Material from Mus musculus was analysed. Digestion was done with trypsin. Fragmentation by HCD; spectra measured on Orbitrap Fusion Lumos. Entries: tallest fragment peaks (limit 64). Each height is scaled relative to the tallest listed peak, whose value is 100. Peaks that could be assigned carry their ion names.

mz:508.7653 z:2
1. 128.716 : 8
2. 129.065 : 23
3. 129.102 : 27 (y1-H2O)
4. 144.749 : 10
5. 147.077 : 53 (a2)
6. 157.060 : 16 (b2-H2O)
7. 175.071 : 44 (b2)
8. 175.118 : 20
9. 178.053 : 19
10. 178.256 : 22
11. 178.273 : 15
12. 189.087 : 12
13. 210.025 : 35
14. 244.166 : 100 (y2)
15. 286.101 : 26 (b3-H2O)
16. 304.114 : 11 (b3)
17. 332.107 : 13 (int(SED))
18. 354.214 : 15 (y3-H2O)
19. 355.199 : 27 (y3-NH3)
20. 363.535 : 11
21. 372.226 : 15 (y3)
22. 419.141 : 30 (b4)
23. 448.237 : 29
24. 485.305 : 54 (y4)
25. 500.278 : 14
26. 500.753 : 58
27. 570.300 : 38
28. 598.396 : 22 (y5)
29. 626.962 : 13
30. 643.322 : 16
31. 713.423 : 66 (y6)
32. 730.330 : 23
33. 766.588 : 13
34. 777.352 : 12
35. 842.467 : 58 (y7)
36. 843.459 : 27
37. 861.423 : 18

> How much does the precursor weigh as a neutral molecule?
A neutral mass of 1015.516 Da follows from (m/z − 1.00728) × 2.

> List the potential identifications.
SSEDIIQPK - 99%

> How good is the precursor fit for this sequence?
The error is -2.5 ppm relative to the theoretical m/z of 508.7666.